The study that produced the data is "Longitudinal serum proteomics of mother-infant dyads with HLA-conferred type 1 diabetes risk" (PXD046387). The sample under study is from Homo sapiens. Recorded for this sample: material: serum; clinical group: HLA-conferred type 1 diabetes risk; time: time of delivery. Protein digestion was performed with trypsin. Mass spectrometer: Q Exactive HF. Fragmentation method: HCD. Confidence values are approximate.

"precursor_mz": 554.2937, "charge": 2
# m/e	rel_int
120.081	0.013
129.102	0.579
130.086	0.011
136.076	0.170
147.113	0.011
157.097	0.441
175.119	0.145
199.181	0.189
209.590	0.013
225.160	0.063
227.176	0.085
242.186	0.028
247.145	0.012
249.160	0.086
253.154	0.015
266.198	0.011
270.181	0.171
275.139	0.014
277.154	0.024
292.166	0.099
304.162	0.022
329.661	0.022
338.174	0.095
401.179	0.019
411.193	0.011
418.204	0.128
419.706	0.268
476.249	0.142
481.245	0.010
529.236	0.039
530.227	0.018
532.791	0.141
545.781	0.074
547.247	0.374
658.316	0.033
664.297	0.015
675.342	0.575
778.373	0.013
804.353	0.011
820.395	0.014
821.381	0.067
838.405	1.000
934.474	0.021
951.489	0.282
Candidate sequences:
1. (carb)-IIYKENER (confidence 0.90)
Mods: carbamylation on the N-terminus | Elemental formula: C48H78N14O16 | Theoretical neutral mass: 1106.5720 Da | Precursor error: +0.7 ppm | Backbone bonds with an ion: 7 of 7 | Protein: Complement factor H (CFH, P08603) | Protein positions: 225-232 | Protein's organism: Homo sapiens | Measured neutral mass: 1106.573 Da | Order not shown by the fragments: none
Matched peaks: y6 (838.41), a1 (129.10), y5 (675.34), b1 (157.10), y4 (547.25), y7 (951.49), y6^2 (419.71), b2 (270.18), Y immonium (136.08), y1 (175.12), y7^2 (476.25), y3 (418.20), int YK (292.17), y5^2 (338.17), int IY-CO (249.16), parent-NH3^2 (545.78), y6-NH3 (821.38), y4-H2O (529.24), y5-NH3 (658.32), a2 (242.19), int IY (277.15), y5-NH3^2 (329.66), y2 (304.16), y3-NH3 (401.18), y6-H2O (820.40), y6-NH3^2 (411.19)